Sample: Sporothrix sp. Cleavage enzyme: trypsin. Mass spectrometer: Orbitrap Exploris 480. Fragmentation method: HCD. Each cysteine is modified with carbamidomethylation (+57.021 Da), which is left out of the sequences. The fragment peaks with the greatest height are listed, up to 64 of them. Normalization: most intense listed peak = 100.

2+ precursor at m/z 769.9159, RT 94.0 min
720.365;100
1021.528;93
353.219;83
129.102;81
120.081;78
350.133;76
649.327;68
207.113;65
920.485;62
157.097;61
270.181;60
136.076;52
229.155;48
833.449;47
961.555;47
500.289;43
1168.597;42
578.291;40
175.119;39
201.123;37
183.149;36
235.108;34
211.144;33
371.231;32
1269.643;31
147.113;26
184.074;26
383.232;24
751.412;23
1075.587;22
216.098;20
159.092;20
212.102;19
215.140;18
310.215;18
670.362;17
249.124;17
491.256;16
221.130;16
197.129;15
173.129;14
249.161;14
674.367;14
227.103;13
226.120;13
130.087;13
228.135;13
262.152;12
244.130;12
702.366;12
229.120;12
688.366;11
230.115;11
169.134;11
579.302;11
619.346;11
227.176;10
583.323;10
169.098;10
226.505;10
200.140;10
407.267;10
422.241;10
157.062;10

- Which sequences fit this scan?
  1. [Carbamyl]-LLTFTSLAASTQSR, fairly confident

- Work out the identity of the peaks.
  175.119 y(1), 262.152 y(2), 491.256 y(4), 578.291 y(5), 649.327 y(6), 720.365 y(7), 833.449 y(8), 920.485 y(9), 1021.528 y(10), 1168.597 y(11), 1269.643 y(12), 157.097 b(1), 270.181 b(2), 371.231 b(3), 619.346 b(5), 353.219 b(3)-18, 500.289 b(4)-18, 688.366 b(6)-18, 129.102 a(1), 173.129 SL-28 internal, 197.129 LT-18 internal, 201.123 SL internal, 212.102 TQ-18 internal, 215.140 LT internal, 216.098 QS internal, 221.130 TF-28 internal, 230.115 TQ internal, 249.124 TF internal, 120.081 imm(F)

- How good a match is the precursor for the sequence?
  Theoretical m/z = 769.9123, thus error = +4.7 ppm.

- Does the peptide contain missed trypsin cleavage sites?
  Zero.

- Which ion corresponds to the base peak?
  m/z 720.365 is y(7): the last 7 residues (AASTQSR), charge 1+.

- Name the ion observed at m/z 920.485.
  The peak at m/z 920.485 is the ion y(9), which here means the last 9 residues (SLAASTQSR), charge 1+.